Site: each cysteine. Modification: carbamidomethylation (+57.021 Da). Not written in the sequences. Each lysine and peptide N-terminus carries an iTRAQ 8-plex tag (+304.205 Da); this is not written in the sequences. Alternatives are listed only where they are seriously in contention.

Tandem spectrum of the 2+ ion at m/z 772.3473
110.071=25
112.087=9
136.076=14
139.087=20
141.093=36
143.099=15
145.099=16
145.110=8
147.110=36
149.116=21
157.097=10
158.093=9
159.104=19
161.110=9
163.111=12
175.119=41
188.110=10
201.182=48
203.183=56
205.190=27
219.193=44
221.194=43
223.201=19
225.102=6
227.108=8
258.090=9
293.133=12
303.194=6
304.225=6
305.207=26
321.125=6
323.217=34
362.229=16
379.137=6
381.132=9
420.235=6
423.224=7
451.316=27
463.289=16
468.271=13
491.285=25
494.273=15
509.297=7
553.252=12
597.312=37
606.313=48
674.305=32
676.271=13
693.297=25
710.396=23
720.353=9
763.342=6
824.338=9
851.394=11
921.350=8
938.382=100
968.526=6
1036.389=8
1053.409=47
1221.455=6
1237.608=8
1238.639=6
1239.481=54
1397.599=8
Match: WN[+0.9840]NMPCSSSR (secure, 99%)
Modified residues: deamidation on N2 | Formula: C56[13C]7H98N19[15N]O21S2 | Calculated monoisotopic mass: 1542.6862 Da | Precursor error: -4.0 ppm | Share of listed intensity explained: 30% | Protein match: C-type lectin domain-containing protein (C7M84_018271, A0A3R7LTA9) | Location: 281-290 | Observed mass: 1542.680 Da | Order not fixed by the main ion series: P5-S9
Assigned peaks: 112.087 (immonium R-NH3) | 158.093 (y1-NH3) | 175.119 (y1) | 463.289 (a1) | 491.285 (b1) | 606.313 (b2) | 676.271 (y6-NH3) | 693.297 (y6) | 720.353 (b3) | 763.342 (precursor-H2O²⁺) | 824.338 (y7) | 851.394 (b4) | 921.350 (y8-NH3) | 938.382 (y8) | 1036.389 (y9-NH3) | 1053.409 (y9)

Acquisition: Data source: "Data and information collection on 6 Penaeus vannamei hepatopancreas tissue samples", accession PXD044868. Derived from Penaeus vannamei. Recorded for this sample: material: hepatopancreas; treatment: white spot syndrome virus infection; time: 12 h post infection. Proteolytic enzyme: trypsin. The spectra were recorded on Q Exactive HF.